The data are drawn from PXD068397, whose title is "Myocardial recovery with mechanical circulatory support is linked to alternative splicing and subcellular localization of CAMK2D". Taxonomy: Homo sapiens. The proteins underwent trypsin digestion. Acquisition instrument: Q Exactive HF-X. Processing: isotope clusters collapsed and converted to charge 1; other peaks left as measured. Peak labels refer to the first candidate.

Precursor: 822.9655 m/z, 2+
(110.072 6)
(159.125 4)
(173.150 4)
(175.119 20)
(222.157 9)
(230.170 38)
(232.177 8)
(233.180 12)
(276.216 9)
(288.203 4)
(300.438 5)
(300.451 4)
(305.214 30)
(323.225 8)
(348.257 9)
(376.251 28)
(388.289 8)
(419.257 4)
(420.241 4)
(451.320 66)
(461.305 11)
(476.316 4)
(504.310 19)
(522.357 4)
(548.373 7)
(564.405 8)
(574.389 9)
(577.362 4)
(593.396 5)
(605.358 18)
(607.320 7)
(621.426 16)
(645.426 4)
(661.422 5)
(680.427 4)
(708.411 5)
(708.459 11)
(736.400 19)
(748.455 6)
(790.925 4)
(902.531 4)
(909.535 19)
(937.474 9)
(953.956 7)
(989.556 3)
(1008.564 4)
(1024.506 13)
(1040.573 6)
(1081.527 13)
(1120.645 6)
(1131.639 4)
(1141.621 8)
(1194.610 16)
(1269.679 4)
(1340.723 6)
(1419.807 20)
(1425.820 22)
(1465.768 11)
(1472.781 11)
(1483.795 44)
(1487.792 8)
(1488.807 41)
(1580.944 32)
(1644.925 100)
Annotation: 451.320 y(1)+ +K(tmtpro), 564.405 y(2)+ +I, 621.426 y(3)+ +G, 708.459 y(4)+ +S, 909.535 y(6)+ +SN, 1040.573 y(7)+ +M, 1141.621 y(8)+ +T, 1269.679 y(9)+ +Q, 376.251 b(1)+ +(tmtpro)-A, 504.310 b(2)+ +Q, 605.358 b(3)+ +T, 736.400 b(4)+ +M, 937.474 b(6)+ +SN, 1024.506 b(7)+ +S, 1081.527 b(8)+ +G, 1194.610 b(9)+ +I, 348.257 a(1)+, 476.316 a(2)+, 577.362 a(3)+, 1644.925 prec+, 305.214 intact tag
First choice: (tmtpro)-AQTMSNSGIK(tmtpro) (very strong)
Mods: a TMTpro tag on the N-terminus and a TMTpro tag on K10
Molecular formula: C57[13C]14H123N15[15N]4O22S
Bond coverage: 8 of 9
Precursor neutral mass: 1643.916 Da